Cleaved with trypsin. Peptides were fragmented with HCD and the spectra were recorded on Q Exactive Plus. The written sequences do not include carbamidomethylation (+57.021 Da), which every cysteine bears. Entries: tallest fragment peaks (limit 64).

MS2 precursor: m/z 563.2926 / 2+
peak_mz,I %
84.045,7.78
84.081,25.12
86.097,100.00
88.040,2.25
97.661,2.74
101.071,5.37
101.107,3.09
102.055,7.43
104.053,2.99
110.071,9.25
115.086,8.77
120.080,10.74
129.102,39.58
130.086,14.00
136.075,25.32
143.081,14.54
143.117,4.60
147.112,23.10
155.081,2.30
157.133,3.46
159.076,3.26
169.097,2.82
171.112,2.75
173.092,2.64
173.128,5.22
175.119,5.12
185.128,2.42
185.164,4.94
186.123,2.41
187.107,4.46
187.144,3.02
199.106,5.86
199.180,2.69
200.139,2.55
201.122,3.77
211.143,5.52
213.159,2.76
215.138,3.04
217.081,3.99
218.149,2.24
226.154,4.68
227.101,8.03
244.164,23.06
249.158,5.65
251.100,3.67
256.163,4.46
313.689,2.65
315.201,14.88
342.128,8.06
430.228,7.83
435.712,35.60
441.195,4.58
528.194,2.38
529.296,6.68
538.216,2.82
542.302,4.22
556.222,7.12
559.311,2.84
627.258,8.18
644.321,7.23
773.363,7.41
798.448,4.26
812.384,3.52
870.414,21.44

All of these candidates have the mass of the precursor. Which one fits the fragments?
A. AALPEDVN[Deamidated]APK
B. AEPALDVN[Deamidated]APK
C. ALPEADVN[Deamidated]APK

A
Number of matched b and y ions: 11 for A, 6 for B and 7 for C.

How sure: 99%
Matched peaks: [(86.097, "Imm-L/I"), (129.102, "y1-H2O"), (435.712, "y8++"), (84.081, "Imm-K-NH3"), (147.112, "y1"), (244.164, "y2"), (870.414, "y8"), (315.201, "y3"), (143.081, "b2"), (130.086, "y1-NH3"), (115.086, "a2"), (627.258, "int. PEDVN[Deamidated]A"), (342.128, "int. PED"), (227.101, "int. PE"), (430.228, "y4"), (84.045, "Imm-E-H2O"), (102.055, "Imm-E"), (773.363, "y7"), (644.321, "y6"), (556.222, "int. PEDVN[Deamidated]"), (529.296, "y5"), (199.106, "int. PE-CO"), (211.143, "int. LP"), (226.154, "y2-H2O"), (441.195, "int. PEDV"), (256.163, "b3"), (157.133, "int. AL-CO"), (101.107, "Imm-K"), (169.097, "int. AP"), (185.128, "int. AL"), (88.040, "Imm-D")]